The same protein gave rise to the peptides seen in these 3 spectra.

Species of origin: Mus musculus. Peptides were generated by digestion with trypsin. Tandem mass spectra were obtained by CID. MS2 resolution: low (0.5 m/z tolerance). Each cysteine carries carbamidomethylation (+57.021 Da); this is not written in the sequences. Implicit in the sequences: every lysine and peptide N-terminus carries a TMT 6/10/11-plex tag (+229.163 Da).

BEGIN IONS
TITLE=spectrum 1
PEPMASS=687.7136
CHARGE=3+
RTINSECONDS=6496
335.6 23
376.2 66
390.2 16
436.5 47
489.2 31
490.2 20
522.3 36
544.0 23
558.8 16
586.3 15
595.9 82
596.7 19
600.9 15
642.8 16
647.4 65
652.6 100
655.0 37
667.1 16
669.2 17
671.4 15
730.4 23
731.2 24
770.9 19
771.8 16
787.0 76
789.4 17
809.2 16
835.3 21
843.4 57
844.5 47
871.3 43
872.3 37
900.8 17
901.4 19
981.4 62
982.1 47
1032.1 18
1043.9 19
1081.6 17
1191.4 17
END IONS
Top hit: DAQEGLAEFPDGLIK
Estimated probability: 0.99
Alternatives: none close
Identified fragments:
y1: 376.2
y6++: 436.5
y2: 489.2
b8++: 522.3
b3: 544.0
b9++: 595.9
y9-H2O++: 600.9
b5 or b12++: 730.4
b13++: 787.0
b6 or b14++: 843.4
y6: 871.3

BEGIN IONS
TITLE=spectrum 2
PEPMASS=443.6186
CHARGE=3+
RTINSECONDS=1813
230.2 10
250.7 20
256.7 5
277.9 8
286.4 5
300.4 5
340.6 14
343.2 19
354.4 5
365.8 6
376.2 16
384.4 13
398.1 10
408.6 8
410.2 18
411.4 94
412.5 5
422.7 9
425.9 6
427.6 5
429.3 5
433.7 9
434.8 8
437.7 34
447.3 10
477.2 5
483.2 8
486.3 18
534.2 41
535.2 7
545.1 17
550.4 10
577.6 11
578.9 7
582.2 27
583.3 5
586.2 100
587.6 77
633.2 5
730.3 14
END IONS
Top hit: NRVPVSAK
Estimated probability: 0.99
Alternatives: none close
Identified fragments:
b2++: 250.7
y5++: 365.8
y1: 376.2
b5++: 398.1
precursor-H2O+++: 437.7
y2: 447.3
b7++: 477.2
b2-NH3: 483.2
y3: 534.2
y3 isotope: 535.2
b3-NH3: 582.2
b3-NH3 isotope: 583.3
y4: 633.2
y5: 730.3

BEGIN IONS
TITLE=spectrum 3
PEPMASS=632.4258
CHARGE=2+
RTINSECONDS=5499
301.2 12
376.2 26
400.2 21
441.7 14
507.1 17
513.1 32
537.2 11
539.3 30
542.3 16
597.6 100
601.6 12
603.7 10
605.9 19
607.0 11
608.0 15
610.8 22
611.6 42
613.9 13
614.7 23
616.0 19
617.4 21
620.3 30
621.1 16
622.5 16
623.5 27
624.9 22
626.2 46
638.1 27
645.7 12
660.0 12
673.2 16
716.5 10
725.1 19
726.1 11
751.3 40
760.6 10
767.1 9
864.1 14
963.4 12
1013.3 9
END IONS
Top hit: AVILVYK
Estimated probability: 0.99
Alternatives: none close
Identified fragments:
b1: 301.2
y1: 376.2
b2: 400.2
b3: 513.1
y2: 539.3
y3-H2O: 620.3
precursor-H2O++: 623.5
b4: 626.2
y3: 638.1
y4: 751.3
y6: 963.4

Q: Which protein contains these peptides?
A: Rho guanine nucleotide exchange factor TIAM2 (Tiam2, Q6ZPF3).